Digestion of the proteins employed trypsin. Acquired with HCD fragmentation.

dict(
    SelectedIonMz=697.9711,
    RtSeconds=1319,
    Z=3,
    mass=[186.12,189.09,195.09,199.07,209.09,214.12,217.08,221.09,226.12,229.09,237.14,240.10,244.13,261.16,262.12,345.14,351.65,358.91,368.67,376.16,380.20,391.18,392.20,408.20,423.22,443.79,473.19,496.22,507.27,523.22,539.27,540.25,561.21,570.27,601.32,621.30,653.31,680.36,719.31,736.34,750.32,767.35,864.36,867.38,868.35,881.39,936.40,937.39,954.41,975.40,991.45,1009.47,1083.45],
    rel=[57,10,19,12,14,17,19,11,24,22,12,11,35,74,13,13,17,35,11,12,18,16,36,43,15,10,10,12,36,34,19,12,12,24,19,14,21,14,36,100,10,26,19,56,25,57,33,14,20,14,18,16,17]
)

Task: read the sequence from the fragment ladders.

Neutral precursor mass: 2090.891 Da, from m/z 697.9711 at charge 3+.

The y series is read from the C-terminus and starts from water plus a proton (19.018):
y2 261.16: +242.14 = a gap that fits E + L/I, or K + N (order open)
y3 392.20: +131.04 = M
y4 539.27: +147.07 = F
y5 653.31: +114.04 = N
y6 767.35: +114.04 = N
y7 881.39: +114.04 = N
Going from the last y ion to the whole peptide (MH+): 1210.51 = an unresolved gap

b ions: N-terminus first, starting mass one proton (1.007):
b2 214.12: +213.11 = a gap that fits G + R, or N + V (order open)
b4 408.20: +194.08 = a gap that fits G + H (order open)
b5 507.27: +99.07 = V
b6 621.30: +114.03 = N
b7 736.34: +115.04 = D
b8 867.38: +131.04 = M
b9 954.41: +87.03 = S
b10 1083.45: +129.04 = E

Given the precursor mass, the b ion at 1083.45 and the y ion at 881.39 break bonds that are 128.07 apart: Q

The steps fix <213.11><194.08>VNDMSEQNNNFM<242.14>, where a mass stands for residues that they leave open.

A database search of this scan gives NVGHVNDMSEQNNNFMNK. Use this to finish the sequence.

NV accounts for the 213.11 gap (calc. 213.111).
GH accounts for the 194.08 gap (calc. 194.080).
NK accounts for the 242.14 gap (calc. 242.138).
Whole peptide: calculated 2090.890 Da, measured 2090.891.

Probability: 0.99
Assignments: 261.16: y2, 392.20: y3, 539.27: y4, 653.31: y5, 767.35: y6, 881.39: y7, 214.12: b2, 408.20: b4, 507.27: b5, 621.30: b6, 736.34: b7, 368.67: b7++, 867.38: b8, 954.41: b9, 1083.45: b10, 244.13: y2-NH3, 750.32: y6-NH3, 864.36: y7-NH3, 391.18: b4-NH3, 719.31: b7-NH3, 936.40: b9-H2O, 937.39: b9-NH3, 186.12: a2, 380.20: a4, 189.09: SE-CO internal, 195.09: GH internal, 199.07: SE-H2O internal, 217.08: SE internal, 229.09: NN internal, 262.12: NF internal, 345.14: SEQ internal, 376.16: NNF internal